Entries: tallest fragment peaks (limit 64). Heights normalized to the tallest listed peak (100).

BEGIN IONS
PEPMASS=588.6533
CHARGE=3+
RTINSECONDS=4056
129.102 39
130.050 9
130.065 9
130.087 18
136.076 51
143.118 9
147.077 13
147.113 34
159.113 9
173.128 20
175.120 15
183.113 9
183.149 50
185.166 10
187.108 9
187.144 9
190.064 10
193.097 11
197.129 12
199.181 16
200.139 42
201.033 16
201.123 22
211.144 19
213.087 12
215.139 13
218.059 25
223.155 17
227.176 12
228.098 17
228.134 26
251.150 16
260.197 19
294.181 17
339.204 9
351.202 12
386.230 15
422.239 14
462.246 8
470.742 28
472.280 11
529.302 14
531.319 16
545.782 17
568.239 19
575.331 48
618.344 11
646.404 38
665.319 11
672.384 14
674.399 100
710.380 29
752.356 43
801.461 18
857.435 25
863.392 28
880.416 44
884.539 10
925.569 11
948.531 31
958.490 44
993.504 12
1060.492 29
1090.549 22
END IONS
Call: GRFTLVPIQSNEAGFK
Confidence: very high
Modified residues: none | Monoisotopic mass: 1762.9366 Da | Matched intensity: 40% | From protein: 40S ribosomal protein S4 (GL50803_0011359, A8BFE3) | Protein positions: 107-122 | Taxon: Giardia intestinalis | Neutral mass: 1762.938 Da | Order not shown by the fragments: G1-T4, N11-E12
Annotation: y1 147.113, y2 294.181, y3 351.202, y4 422.239, y6 665.319, y7 752.356, y8 880.416, y9 993.504, y10 1090.549, y10 2+ 545.782, b4 462.246, b5 575.331, b6 674.399, b7 2+ 386.230, b8 884.539, y1-H2O 129.102, y1-NH3 130.087, y8-NH3 863.392, a6 646.404, int. PIQ 339.204

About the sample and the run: The biological source of the sample is Giardia lamblia ATCC 50803. Sample conditions: material: trophozoite cells; medium: TYI-S-33; strain: WB-C6; genotype: parental, metronidazole sensitive. The protease here was trypsin. Precursors were fragmented using HCD; instrument: Q Exactive Plus.